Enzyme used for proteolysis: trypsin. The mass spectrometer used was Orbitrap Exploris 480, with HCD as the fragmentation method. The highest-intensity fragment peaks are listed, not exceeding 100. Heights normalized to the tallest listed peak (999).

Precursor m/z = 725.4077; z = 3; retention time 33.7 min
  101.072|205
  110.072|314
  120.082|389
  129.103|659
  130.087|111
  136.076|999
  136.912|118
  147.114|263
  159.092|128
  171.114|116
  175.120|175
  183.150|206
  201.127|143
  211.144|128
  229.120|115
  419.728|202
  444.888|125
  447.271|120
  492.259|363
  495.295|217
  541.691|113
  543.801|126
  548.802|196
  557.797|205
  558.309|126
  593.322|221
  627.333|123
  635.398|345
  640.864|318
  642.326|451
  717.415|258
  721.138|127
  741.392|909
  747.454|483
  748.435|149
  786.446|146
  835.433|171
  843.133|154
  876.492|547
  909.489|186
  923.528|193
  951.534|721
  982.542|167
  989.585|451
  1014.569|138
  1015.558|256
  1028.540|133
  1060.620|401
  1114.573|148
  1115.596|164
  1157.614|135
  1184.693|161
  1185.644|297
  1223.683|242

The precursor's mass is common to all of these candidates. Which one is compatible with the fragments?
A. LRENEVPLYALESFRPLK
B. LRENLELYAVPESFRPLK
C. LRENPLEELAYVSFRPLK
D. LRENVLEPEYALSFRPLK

It's A: LRENEVPLYALESFRPLK.

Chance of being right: 99%
Assigned peaks: 147.114 [y1], 747.454 [y6], 876.492 [y7], 989.585 [y8], 495.295 [y8^2+], 1060.620 [y9], 1223.683 [y10], 717.415 [y12^2+], 642.326 [b5], 741.392 [b6], 419.728 [b7^2+], 951.534 [b8], 557.797 [b9^2+], 1185.644 [b10], 593.322 [b10^2+], 909.489 [b15^2+], 1014.569 [b17^2+], 129.103 [y1-18], 130.087 [y1-17], 548.802 [b9-18^2+], 640.864 [b11-18^2+], 183.150 [internal PL-28], 201.127 [internal EV-28], 211.144 [internal PL], 229.120 [internal EV], 120.082 [imm F], 136.076 [imm Y]